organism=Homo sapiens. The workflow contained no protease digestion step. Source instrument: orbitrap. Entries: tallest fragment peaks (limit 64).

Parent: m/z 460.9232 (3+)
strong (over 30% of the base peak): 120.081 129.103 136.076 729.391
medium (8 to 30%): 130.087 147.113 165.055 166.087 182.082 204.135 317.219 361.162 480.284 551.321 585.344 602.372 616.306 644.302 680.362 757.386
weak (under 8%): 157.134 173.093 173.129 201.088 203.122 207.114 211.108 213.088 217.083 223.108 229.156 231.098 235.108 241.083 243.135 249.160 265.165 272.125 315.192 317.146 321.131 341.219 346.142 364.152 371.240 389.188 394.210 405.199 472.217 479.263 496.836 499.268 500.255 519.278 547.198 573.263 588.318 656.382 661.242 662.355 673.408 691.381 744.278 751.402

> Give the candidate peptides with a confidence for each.
KMKEIAEAYLGK
Assignment confidence: 99%
Lower-ranked matches: none in contention

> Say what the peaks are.
147.11 = y1, 204.14 = y2, 317.22 = y3, 480.28 = y4, 551.32 = y5, 680.36 = y6, 751.40 = y7, 129.10 = y1-H2O, 130.09 = y1-NH3, 662.36 = y6-H2O, 499.27 = b4-H2O, 500.26 = b4-NH3, 272.13 = int AEA, 346.14 = int EAY-H2O, 364.15 = int EAY, 389.19 = int MKE, 136.08 = Imm-Y